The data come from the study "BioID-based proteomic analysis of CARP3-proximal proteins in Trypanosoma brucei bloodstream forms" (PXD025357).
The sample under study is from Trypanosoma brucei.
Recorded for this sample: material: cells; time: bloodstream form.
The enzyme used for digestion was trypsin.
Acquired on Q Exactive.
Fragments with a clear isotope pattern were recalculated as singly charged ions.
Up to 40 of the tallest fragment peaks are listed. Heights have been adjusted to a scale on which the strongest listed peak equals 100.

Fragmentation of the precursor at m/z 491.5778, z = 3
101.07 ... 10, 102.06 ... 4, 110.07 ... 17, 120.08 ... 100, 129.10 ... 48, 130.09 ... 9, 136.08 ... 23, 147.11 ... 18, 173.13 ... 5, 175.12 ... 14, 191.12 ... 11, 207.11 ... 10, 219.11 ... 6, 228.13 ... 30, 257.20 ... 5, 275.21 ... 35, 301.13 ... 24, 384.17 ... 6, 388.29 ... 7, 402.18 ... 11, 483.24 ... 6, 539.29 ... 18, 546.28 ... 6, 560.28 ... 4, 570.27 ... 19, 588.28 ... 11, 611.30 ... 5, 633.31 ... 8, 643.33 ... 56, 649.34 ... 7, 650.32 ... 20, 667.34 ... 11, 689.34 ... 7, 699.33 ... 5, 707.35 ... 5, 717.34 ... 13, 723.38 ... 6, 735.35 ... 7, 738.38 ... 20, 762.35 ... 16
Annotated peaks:
- 101.07: immonium Q
- 110.07: immonium H
- 120.08: immonium F
- 129.10: y1-H2O
- 130.09: y1-NH3
- 136.08: immonium Y
- 147.11: y1
- 191.12: internal FA-CO
- 219.11: internal FA
- 257.20: y2-H2O
- 275.21: y2
- 301.13: b2
- 384.17: b3-H2O
- 388.29: y3
- 402.18: b3
- 483.24: b4-H2O
- 539.29: y4
- 560.28: a5
- 570.27: b5-H2O
- 588.28: b5
- 650.32: y5-NH3
- 667.34: y5
- 707.35: a6
- 717.34: b6-H2O
- 735.35: b6
- 738.38: y6
Putative IDs:
1. YHTVSFAQC[Trioxidation]IKK (very likely, 90%)
Modified residues: trioxidation on C9; Elemental formula: C65H101N17O20S; Precursor mass error: -0.9 ppm; Intensity explained: 72%; Measured neutral mass: 1471.712 Da